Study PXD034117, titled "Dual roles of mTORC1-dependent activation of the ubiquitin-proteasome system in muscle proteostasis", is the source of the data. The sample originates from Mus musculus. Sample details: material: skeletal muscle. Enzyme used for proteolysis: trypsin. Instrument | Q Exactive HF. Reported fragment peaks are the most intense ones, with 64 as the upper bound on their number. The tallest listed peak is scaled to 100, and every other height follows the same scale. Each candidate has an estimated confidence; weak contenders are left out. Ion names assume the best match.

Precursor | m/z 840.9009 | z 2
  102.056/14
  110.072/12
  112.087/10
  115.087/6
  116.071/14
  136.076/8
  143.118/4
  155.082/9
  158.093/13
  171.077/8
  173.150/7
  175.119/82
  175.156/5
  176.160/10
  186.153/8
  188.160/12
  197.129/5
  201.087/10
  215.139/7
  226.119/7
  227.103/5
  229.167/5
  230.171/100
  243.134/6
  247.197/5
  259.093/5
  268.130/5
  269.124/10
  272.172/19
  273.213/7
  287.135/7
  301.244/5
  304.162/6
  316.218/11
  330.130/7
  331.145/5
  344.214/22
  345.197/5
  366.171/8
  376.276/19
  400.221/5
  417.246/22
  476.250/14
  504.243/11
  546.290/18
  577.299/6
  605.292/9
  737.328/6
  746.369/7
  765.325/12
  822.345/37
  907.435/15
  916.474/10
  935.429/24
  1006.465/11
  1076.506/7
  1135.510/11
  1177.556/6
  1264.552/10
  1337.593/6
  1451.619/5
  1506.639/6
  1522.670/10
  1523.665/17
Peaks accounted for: {"y1": 175.119, "y2": 304.162, "y3": 417.246, "y4": 546.290, "y6": 746.369, "y8": 916.474, "y9": 1076.506, "y10": 1177.556, "y11": 1337.593, "b1": 344.214, "b2": 504.243, "b3": 605.292, "b4": 765.325, "b5": 822.345, "b6": 935.429, "b7": 1006.465, "b8": 1135.510, "b9": 1264.552, "y1-NH3": 158.093, "y2-NH3": 287.135, "y3-NH3": 400.221, "a1": 316.218, "a2": 476.250, "a3": 577.299, "a4": 737.328, "a6": 907.435, "internal AE": 201.087, "internal EL-CO": 215.139, "internal EL": 243.134, "internal EE": 259.093, "internal AEE": 330.130, "internal C[Carbamidomethyl]GL": 331.145, "immonium E": 102.056, "immonium R-NH3": 112.087, "intact tag": 230.171}
First choice: [TMT6plex]-NC[Carbamidomethyl]TC[Carbamidomethyl]GLAEELER - firm, 99%
Precursor error: +3.7 ppm | Bonds covered: 11 of 11 | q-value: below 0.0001 | Source protein: Anamorsin (Ciapin1, Q8WTY4)